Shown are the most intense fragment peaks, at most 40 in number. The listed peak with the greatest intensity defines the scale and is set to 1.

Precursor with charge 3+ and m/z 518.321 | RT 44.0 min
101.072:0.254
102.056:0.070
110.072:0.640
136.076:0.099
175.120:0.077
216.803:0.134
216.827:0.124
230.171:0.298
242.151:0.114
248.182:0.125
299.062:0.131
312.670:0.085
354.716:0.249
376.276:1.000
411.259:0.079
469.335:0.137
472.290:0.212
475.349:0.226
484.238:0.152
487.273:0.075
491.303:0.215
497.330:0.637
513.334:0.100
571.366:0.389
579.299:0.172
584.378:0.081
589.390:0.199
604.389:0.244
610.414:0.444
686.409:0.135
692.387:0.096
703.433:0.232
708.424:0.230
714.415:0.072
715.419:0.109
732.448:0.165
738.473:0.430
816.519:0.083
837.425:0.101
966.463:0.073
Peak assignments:
376.276	y1
491.303	y2
604.389	y3
732.448	y4
571.366	b3
708.424	b4
354.716	b4++
411.259	b5++
715.419	y4-NH3
101.072	imm Q
110.072	imm H
230.171	whole tag
Leading candidate: [TMT6plex]-LLDHLQLDK[TMT6plex] (prob. 0.99)
Modifications: a TMT 6/10/11-plex tag on the N-terminus and a TMT 6/10/11-plex tag on K9
Monoisotopic mass: 1551.9390 Da
Bonds covered: 6 of 8
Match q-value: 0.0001
Protein's organism: Rattus norvegicus
Likely co-fragmented peptide: [TMT6plex]-GPILQLNNVK[TMT6plex]/3 at m/z 518.67, with b3 497.330, y3 589.390, b4 610.414, y4 703.433, b5 738.473, y5 816.519

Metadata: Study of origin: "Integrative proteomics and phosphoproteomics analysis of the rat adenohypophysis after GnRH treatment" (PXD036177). The sample under study is from Rattus norvegicus. Conditions of this sample: material: adenohypophysis; multiplexed conditions: negative control and GnRH (gonadorelin) treated. Enzyme: trypsin. MS instrument: Q Exactive HF | fragmentation: HCD.